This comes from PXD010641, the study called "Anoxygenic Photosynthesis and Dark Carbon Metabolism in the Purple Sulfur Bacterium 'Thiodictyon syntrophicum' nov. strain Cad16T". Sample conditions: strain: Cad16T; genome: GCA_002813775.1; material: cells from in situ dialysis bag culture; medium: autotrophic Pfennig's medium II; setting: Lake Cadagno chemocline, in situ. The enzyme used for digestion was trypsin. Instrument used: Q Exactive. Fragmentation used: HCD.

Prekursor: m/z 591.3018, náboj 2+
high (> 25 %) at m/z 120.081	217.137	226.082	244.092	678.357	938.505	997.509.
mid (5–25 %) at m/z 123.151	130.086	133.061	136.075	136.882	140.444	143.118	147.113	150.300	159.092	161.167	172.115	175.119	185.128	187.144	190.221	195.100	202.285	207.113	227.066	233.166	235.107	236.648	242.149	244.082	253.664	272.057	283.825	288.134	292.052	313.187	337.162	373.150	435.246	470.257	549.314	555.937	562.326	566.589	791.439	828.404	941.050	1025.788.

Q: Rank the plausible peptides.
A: ENFIEFINR - 99%

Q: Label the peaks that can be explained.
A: 175.119: y_1; 549.314: y_4; 678.357: y_5; 791.439: y_6; 938.505: y_7; 244.092: b_2; 226.082: b_2-H2O; 227.066: b_2-NH3; 373.150: b_3-H2O; 120.081: F immonium